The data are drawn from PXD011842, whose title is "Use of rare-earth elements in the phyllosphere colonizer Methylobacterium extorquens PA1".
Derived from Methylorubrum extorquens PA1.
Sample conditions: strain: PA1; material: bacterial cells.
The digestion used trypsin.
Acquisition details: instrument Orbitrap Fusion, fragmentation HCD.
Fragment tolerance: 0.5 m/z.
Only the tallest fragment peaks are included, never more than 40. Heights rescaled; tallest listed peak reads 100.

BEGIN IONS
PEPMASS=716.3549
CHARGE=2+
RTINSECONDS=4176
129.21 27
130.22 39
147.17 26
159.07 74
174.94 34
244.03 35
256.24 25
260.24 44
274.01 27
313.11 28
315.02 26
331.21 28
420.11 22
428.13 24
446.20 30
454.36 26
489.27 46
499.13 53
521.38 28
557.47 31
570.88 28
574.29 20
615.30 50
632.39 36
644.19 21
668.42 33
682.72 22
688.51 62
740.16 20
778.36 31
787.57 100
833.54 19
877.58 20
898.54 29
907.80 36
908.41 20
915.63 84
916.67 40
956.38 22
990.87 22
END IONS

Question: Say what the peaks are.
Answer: {"y1 +K": 147.17, "y2 +L": 260.24, "y4 +QW": 574.29, "y5 +N": 688.51, "y6 +V": 787.57, "y7 +Q": 915.63, "b4": 331.21, "y1-NH3": 130.22, "y7-NH3": 898.54, "b4-H2O": 313.11, "a5": 489.27, "b2 or y1-H2O": 129.21, "imm(W)": 159.07, "y7 M+1": 916.67}

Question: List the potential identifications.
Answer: AGDSWQVNQWLK (prob. 0.99)

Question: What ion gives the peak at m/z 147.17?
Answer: The m/z 147.17 peak is y1, meaning the last residue (K), charge 1+.

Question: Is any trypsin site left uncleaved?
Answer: Zero.

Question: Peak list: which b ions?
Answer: b4.